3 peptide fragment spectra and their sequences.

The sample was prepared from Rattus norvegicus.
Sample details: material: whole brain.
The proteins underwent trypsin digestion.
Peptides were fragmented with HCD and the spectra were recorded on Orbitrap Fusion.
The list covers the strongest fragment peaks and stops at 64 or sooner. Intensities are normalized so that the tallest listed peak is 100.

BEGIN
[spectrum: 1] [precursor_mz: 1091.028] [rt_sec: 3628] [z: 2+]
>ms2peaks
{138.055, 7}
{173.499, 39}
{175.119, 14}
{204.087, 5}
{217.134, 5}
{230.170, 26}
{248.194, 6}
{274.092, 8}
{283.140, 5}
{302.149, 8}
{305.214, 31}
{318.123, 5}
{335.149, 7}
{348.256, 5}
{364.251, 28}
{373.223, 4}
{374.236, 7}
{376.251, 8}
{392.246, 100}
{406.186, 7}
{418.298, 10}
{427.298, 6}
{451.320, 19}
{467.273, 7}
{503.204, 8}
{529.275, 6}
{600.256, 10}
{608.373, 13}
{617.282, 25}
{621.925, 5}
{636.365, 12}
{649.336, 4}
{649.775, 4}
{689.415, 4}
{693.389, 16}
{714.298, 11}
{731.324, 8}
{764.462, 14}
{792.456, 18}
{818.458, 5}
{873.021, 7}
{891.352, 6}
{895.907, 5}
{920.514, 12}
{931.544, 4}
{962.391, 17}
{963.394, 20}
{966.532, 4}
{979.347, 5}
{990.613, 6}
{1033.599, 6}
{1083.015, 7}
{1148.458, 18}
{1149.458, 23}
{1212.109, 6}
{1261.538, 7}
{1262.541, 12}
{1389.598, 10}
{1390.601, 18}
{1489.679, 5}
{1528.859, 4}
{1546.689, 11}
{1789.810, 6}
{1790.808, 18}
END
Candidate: [TMTpro]-SPFGVQIGEAC[Carbamidomethyl]NPNAC[Carbamidomethyl]R (0.99)
Share of listed intensity explained: 61%; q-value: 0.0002; Source protein: Filamin B (Flnb, A0A0G2JXT8); Position in protein: 440-456
Fragment annotation: 392.246 -> b1, 305.214 -> intact tag, 364.251 -> a1, 617.282 -> y5, 1149.458 -> y10 isotope, 963.394 -> y8 isotope, 792.456 -> b5, 1148.458 -> y10, 962.391 -> y8, 693.389 -> b4, 175.119 -> y1, 764.462 -> a5, 608.373 -> a3, 920.514 -> b6, 636.365 -> b3, 714.298 -> y6-NH3, 1389.598 -> y12, 600.256 -> y5-NH3, 503.204 -> y4-NH3, 302.149 -> internal PFG, 731.324 -> y6, 1261.538 -> y11, 335.149 -> y2, 406.186 -> y3, 529.275 -> internal PFGVQ, 1033.599 -> b7, 891.352 -> y7, 1789.810 -> y16, 318.123 -> y2-NH3, 283.140 -> internal PNA

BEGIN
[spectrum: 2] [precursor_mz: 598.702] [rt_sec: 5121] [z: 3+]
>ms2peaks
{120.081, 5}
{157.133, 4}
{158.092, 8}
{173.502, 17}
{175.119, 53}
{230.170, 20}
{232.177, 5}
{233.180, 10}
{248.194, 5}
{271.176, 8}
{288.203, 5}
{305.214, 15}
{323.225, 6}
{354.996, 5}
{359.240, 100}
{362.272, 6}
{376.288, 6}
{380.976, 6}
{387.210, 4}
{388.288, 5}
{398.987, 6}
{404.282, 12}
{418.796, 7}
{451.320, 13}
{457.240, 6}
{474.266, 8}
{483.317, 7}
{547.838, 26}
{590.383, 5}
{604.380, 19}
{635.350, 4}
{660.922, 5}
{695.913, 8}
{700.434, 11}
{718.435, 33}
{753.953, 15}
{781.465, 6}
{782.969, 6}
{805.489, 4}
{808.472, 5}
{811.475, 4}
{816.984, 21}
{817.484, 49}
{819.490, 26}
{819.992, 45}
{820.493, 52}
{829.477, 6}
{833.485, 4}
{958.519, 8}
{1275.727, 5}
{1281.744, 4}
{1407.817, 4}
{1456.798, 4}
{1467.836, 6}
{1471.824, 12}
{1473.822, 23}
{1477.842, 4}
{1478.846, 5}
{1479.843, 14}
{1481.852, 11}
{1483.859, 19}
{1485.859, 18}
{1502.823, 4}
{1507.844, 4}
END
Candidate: [TMTpro]-VK[TMTpro]EEIIDAIR (0.99)
Share of listed intensity explained: 43%; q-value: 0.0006
Fragment annotation: 359.240 -> y3, 175.119 -> y1, 718.435 -> b7^2, 547.838 -> b4^2, 604.380 -> b5^2, 753.953 -> b8^2, 305.214 -> intact tag, 404.282 -> b1, 700.434 -> y6, 158.092 -> y1-NH3, 958.519 -> y8, 271.176 -> y2-NH3, 695.913 -> y9^2, 474.266 -> y4, 483.317 -> b3^2, 418.796 -> b2^2, 829.477 -> y7, 376.288 -> a1, 457.240 -> y4-NH3, 288.203 -> y2, 660.922 -> b6^2

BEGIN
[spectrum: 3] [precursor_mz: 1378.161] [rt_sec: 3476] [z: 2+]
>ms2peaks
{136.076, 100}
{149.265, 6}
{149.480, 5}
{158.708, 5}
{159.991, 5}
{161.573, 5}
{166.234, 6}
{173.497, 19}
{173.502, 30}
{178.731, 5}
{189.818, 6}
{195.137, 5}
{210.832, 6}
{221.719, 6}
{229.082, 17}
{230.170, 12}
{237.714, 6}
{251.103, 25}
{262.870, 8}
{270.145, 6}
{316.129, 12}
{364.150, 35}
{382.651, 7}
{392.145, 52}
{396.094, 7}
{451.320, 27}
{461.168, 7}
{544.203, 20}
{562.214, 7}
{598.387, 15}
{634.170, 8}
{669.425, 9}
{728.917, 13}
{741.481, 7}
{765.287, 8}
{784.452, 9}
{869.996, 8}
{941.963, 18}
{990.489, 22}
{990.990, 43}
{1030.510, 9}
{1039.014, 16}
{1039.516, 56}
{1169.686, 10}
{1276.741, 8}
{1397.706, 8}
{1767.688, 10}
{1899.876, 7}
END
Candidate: [Acetyl]-ADYSTVPPPSSGSAGGGGGGGVNDAFK[TMTpro] (0.90)
Share of listed intensity explained: 56%; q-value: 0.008; Source protein: Far upstream element-binding protein 1 (Fubp1, Q32PX7); Position in protein: 2-28
Fragment annotation: 136.076 -> immonium Y, 392.145 -> b3, 990.990 -> y20^2 isotope, 364.150 -> a3, 451.320 -> y1, 251.103 -> internal YS, 990.489 -> y20^2, 941.963 -> y19^2, 229.082 -> b2, 1039.014 -> y21^2, 598.387 -> y2, 669.425 -> y3, 1030.510 -> y21-NH3^2, 784.452 -> y4, 461.168 -> b4-H2O, 562.214 -> b5-H2O